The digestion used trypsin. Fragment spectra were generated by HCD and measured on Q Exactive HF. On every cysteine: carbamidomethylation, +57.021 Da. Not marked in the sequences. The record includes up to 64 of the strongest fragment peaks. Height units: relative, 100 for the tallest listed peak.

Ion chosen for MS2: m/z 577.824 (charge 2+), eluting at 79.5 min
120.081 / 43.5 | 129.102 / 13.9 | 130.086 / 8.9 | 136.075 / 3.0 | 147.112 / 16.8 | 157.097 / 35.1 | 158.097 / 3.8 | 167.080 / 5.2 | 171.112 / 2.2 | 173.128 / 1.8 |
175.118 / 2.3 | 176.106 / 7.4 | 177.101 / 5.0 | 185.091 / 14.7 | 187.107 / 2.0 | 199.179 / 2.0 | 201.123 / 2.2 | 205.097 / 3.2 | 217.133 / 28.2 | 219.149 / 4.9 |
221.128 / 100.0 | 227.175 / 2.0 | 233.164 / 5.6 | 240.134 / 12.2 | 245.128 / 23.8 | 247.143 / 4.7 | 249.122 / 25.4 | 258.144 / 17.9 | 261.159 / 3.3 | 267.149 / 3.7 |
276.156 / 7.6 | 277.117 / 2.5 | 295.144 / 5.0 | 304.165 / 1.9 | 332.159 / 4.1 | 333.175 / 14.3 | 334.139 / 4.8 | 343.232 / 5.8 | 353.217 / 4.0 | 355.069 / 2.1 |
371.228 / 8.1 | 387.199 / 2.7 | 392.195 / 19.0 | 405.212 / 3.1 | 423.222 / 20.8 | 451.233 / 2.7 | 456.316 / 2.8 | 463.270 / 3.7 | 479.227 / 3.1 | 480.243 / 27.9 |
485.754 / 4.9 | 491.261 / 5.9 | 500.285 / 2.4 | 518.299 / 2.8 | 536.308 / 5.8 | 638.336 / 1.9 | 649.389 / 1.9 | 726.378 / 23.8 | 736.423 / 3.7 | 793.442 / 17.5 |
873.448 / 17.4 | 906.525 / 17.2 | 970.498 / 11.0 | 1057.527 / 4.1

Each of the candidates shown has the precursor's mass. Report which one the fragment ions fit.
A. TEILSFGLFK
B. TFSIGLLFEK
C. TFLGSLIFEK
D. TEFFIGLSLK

Selected: C, TFLGSLIFEK. The b and y ion matches total 1 for A, 7 for B, 9 for C and 1 for D.

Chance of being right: 99%
Fragment assignments: a2 (221.128); immonium F (120.081); b2 (249.122); y3 (423.222); y2-H2O (258.144); y7 (793.442); y8 (906.525); y1 (147.112); y1-H2O (129.102); y1-NH3 (130.086); internal LGSL (371.228); y2 (276.156); y4 (536.308); internal FL-CO (233.164); y6 (736.423); internal FL (261.159); y3-H2O (405.212); y4-H2O (518.299); internal FE (277.117); internal LG (171.112); internal SL (201.123); internal LI (227.175); internal LI-CO (199.179); y5 (649.389); internal SL-CO (173.128)